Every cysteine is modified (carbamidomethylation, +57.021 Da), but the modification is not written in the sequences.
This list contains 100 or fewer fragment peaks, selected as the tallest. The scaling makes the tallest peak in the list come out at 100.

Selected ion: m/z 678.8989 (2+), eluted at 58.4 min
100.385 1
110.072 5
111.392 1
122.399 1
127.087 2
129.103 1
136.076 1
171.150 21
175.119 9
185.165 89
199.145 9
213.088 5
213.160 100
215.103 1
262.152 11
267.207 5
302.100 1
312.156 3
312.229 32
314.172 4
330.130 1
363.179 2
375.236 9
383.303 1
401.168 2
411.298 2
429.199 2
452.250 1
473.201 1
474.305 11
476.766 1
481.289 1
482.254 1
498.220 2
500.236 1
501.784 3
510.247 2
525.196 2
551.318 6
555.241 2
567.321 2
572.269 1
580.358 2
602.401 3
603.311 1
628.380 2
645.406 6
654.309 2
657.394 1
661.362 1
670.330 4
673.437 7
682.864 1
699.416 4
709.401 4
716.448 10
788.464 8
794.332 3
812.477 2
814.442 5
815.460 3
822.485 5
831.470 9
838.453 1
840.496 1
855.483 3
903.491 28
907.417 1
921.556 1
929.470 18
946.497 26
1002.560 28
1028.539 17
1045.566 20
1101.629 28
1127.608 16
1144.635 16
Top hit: VIVVDDAK(+43.01)VISR, fairly confident, 90%
Mass error: +4.4 ppm
Explained intensity: 70%
Cleavages seen: 10 of 11
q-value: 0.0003
Measured neutral mass: 1355.783 Da
Ions assigned: 171.150 int(VV-CO); 175.119 y1; 185.165 a2; 199.145 int(VV); 213.160 b2; 215.103 int(VD); 262.152 y2; 302.100 int(DDA); 312.229 b3; 314.172 int(VVD); 330.130 int(VDD); 375.236 y3; 383.303 a4; 401.168 int(VDDA); 411.298 b4; 429.199 int(VVDD); 473.201 int(DDAK(+43.01)); 474.305 y4; 628.380 y5-NH3; 645.406 y5; 699.416 y6-NH3; 716.448 y6; 814.442 y7-NH3; 831.470 y7; 929.470 y8-NH3; 946.497 y8; 1028.539 y9-NH3; 1045.566 y9; 1127.608 y10-NH3; 1144.635 y10

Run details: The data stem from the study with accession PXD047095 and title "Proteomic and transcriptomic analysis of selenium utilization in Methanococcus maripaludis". Organism(s): Methanococcus maripaludis. Conditions of this sample: strain: JJ (DSM 2067); genome: CP026606; material: cells; medium: McSe medium. Digestion of the proteins employed trypsin. Fragment spectra were generated by HCD and measured on Q Exactive.